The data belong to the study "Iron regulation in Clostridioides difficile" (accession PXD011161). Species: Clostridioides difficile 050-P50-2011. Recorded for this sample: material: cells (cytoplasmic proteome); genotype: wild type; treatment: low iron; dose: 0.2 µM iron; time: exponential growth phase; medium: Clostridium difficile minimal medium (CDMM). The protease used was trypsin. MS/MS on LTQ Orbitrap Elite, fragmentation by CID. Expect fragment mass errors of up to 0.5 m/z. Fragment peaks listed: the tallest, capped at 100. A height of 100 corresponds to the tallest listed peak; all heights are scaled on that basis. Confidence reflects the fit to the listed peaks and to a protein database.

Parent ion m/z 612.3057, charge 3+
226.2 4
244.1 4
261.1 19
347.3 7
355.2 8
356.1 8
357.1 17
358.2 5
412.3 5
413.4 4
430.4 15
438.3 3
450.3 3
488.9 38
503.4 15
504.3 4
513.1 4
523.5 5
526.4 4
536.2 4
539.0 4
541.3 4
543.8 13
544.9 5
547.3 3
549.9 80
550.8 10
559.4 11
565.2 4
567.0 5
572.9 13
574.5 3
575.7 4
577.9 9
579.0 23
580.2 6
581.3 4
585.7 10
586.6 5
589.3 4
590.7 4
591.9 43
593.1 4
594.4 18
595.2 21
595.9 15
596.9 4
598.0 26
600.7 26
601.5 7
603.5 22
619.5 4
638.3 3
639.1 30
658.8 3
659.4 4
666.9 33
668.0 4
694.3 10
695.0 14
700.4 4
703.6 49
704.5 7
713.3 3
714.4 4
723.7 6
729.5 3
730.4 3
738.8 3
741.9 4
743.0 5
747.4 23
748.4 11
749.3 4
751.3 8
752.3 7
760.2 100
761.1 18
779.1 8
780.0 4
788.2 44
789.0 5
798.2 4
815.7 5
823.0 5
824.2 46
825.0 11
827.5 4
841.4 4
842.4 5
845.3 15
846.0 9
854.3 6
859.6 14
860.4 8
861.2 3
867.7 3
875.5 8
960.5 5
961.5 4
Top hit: TSKLEGNETKEDLENK
Reliability: 99%
Lower-ranked matches: none
Mods: none
Monoisotopic mass: 1833.8956 Da
Precursor mass error: -0.2 ppm
Share of listed intensity explained: 51%
Cleavages seen: 11 of 15
Measured neutral mass: 1833.895 Da
Residues whose order the peaks leave open: G6-E8, E11-D12, L13-E14
Annotation: 261.1 is y2+; 430.4 is b4+ or b8++; 488.9 is y8++; 503.4 is y4+; 504.3 is y4+ isotope; 549.9 is y14+++; 559.4 is b5+; 579.0 is y15+++; 639.1 is y11++; 666.9 is b12++; 703.6 is y12++; 747.4 is y6+; 748.4 is y6+ isotope; 760.2 is y13++; 779.1 is b14-H2O++; 788.2 is b14++; 824.2 is y14++; 845.3 is b15++; 859.6 is b8+; 860.4 is b8+ isotope; 875.5 is y7+; 960.5 is b9+; 961.5 is b9+ isotope